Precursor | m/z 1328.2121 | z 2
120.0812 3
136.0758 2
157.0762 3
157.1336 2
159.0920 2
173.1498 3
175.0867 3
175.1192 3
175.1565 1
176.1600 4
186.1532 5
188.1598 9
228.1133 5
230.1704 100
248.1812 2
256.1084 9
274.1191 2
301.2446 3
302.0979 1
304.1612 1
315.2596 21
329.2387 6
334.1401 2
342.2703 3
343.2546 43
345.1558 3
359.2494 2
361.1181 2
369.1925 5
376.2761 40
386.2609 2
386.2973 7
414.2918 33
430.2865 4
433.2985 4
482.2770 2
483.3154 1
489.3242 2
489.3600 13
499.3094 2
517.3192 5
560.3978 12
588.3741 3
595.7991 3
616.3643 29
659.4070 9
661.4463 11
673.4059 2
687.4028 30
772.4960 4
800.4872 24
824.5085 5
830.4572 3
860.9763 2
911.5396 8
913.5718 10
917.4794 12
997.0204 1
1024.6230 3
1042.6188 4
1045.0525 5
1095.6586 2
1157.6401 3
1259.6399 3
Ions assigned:
mz,ion
136.0758,immonium Y
159.0920,immonium W
230.1704,intact tag
274.1191,internal AW(ox)
315.2596,a1
343.2546,b1
345.1558,internal AW(ox)A
359.2494,y1-NH3
361.1181,internal C(cam)EA
376.2761,y1
386.2973,a2
414.2918,b2
489.3600,y2
560.3978,y3
588.3741,a3
616.3643,b3
659.4070,a4
661.4463,y4
687.4028,b4
772.4960,a5
800.4872,b5
824.5085,y5
911.5396,y6
913.5718,b6
1024.6230,y7
1042.6188,b7
1095.6586,y8
1157.6401,b8
Call: (tmt)-LAW(ox)ALIEDNC(cam)EALSYTAIK(tmt)
Probability correct: 75%
Other candidates: something else, probability 25%

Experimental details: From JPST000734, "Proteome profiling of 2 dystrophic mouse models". Sample organism: Mus musculus. Peptides were generated by digestion with trypsin. Instrument and fragmentation method: Q Exactive, HCD.